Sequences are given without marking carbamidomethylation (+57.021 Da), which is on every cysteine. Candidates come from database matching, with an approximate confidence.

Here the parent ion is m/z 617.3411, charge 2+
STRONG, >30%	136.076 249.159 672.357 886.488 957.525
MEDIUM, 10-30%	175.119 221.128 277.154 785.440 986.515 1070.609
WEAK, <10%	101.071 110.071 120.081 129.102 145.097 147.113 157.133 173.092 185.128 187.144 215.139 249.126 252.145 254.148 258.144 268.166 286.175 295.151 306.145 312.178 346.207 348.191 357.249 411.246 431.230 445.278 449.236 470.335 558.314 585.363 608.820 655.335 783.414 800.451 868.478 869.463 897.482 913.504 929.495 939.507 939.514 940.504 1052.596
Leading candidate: YLATLNFVHR - 99%
Elemental formula: C58H88N16O14
Precursor error: +0.9 ppm
Bond coverage: 9 of 9
Residues whose order the peaks leave open: none
Labelled peaks: 110.071 immonium H | 120.081 immonium F | 136.076 immonium Y | 145.097 internal AT-CO | 157.133 internal LA-CO | 173.092 internal AT | 175.119 y1 | 185.128 internal LA | 187.144 internal TL-CO | 215.139 internal TL | 249.159 a2 | 268.166 internal LAT-H2O | 277.154 b2 | 286.175 internal LAT | 295.151 y2-NH3 | 312.178 y2 | 348.191 b3 | 411.246 y3 | 431.230 b4-H2O | 449.236 b4 | 558.314 y4 | 655.335 y5-NH3 | 672.357 y5 | 785.440 y6 | 868.478 y7-H2O | 869.463 y7-NH3 | 886.488 y7 | 939.514 y8-H2O | 940.504 y8-NH3 | 957.525 y8 | 1052.596 y9-H2O | 1070.609 y9
Looks chimeric with: TFGESQDLPLK (2+), giving 147.113 y1 | 306.145 b3 | 357.249 y3 | 470.335 y4 | 585.363 y5 | 800.451 y7 | 929.495 y8 | 986.515 y9

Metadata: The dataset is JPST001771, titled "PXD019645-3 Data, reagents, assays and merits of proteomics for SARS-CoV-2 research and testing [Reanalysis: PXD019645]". Conditions of this sample: material: cells. enzyme=trypsin. Instrument: Orbitrap Fusion Lumos.